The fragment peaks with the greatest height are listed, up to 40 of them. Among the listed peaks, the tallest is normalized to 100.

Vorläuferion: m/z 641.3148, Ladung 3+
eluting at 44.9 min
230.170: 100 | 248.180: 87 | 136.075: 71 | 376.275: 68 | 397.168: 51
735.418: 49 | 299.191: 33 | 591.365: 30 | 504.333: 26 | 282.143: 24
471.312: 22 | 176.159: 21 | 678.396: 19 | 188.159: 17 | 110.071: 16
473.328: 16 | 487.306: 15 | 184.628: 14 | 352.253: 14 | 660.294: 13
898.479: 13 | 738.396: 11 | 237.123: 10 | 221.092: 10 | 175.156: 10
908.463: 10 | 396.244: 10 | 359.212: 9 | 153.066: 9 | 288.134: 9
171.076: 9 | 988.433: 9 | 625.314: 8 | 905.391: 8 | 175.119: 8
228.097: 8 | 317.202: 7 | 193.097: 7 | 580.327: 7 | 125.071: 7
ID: [TMT6plex]-S[Phospho]PPSTGSTYGSSQK[TMT6plex]
Conf.: 0.95
PTMs: a TMT 6/10/11-plex tag on the N-terminus, phosphorylation on S1 and a TMT 6/10/11-plex tag on K14 | Molecular formula: C73[13C]8H131N18[15N]2O31P | Calculated mass: 1920.9236 Da | Precursor mass error: -0.5 ppm | Explained intensity: 61% | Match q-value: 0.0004 | Measured neutral mass: 1920.923 Da | Stretches of unproven order: P2-T8
What each peak is:
230.170: 100 "tag ion" | 248.180: 87 "n/a" | 136.075: 71 "imm. Y" | 376.275: 68 "y(1)" | 397.168: 51 "b(1)"
735.418: 49 "y(5)" | 299.191: 33 "n/a" | 591.365: 30 "y(3)" | 504.333: 26 "y(2)" | 282.143: 24 "PPS internal"
471.312: 22 "n/a" | 176.159: 21 "n/a" | 678.396: 19 "y(4)" | 188.159: 17 "n/a" | 110.071: 16 "n/a"
473.328: 16 "n/a" | 487.306: 15 "y(2)-NH3" | 184.628: 14 "n/a" | 352.253: 14 "n/a" | 660.294: 13 "b(4)-H2O"
898.479: 13 "y(6)" | 738.396: 11 "b(6)-H3PO4" | 237.123: 10 "n/a" | 221.092: 10 "YG internal" | 175.156: 10 "n/a"
908.463: 10 "n/a" | 396.244: 10 "b(2)-H3PO4" | 359.212: 9 "y(5)-H2O++" | 153.066: 9 "n/a" | 288.134: 9 "n/a"
171.076: 9 "n/a" | 988.433: 9 "n/a" | 625.314: 8 "n/a" | 905.391: 8 "b(7)-H2O" | 175.119: 8 "n/a"
228.097: 8 "n/a" | 317.202: 7 "n/a" | 193.097: 7 "YG-CO internal" | 580.327: 7 "b(4)-H3PO4" | 125.071: 7 "n/a"

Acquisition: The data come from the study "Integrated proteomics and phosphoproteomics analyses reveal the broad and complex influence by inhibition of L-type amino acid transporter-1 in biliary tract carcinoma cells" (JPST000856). The sample material stems from Homo sapiens. Conditions of this sample: strain: KKU-213; material: biliary tract cancer cells; extract: IMAC phosphopeptide enrichment. The protease here was trypsin. Tandem mass spectra were obtained on Q Exactive.